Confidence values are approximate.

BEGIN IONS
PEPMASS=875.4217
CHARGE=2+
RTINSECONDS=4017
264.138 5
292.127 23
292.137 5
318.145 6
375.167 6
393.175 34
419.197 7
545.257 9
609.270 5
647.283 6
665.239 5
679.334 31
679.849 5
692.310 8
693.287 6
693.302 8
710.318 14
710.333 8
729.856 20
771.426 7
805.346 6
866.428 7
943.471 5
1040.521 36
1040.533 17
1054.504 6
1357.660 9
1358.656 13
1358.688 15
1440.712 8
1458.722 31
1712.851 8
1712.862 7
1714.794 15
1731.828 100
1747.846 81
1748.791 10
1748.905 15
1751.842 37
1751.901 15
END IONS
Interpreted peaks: 545.257 y5+, 771.426 y7+ +LI, 943.471 y9+ +GD, 1040.521 y10+ +P, 1357.660 y13+ +P(+15.99)GF, 679.334 y13++, 1458.722 y14+ +T, 729.856 y14++, 292.127 b2+ +QY, 393.175 b3+ +T, 710.318 b6+ +P(+15.99)GF, 1440.712 y14-H2O+, 375.167 b3-H2O+, 692.310 b6-H2O+, 693.287 b6-NH3+, 264.138 a2+, 866.428 p-H2O++, 318.145 internal-P(+15.99)GF, 1358.656 y13+ iso1
Interpretation: QYTP(+15.99)GFPGDLIEDGPK
Probability correct: 40%

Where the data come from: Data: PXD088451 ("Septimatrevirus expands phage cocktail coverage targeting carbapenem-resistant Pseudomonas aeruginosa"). Peptides were generated by digestion with trypsin. Source instrument: timsTOF HT.